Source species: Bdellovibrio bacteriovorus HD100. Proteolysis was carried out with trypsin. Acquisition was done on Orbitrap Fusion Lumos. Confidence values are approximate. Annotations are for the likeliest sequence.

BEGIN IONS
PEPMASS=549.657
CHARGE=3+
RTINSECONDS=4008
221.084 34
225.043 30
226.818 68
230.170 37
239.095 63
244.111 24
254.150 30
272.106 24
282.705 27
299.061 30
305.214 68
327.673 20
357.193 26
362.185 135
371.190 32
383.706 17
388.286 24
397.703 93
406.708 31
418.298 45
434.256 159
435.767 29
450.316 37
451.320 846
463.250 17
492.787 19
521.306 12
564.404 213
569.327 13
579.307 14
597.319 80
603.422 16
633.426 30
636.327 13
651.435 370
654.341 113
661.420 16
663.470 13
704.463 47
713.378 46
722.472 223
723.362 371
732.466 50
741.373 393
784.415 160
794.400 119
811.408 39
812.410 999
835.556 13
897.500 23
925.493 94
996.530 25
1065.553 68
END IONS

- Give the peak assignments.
  451.320 = y1, 564.404 = y2, 282.705 = y2^2, 651.435 = y3, 722.472 = y4, 835.556 = y5, 434.256 = b1, 597.319 = b2, 654.341 = b3, 741.373 = b4, 812.410 = b5, 925.493 = b6, 996.530 = b7, 633.426 = y3-H2O, 704.463 = y4-H2O, 579.307 = b2-H2O, 636.327 = b3-H2O, 723.362 = b4-H2O, 794.400 = b5-H2O, 1065.553 = b8-H2O, 569.327 = a2, 713.378 = a4, 784.415 = a5, 897.500 = a6, 305.214 = cleaved tag

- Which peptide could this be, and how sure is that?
  [+304.2071]-EYGSAIASLK[+304.2071]
Confidence in the match: 99%

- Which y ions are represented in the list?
  y1, y2, y3, y4 and y5.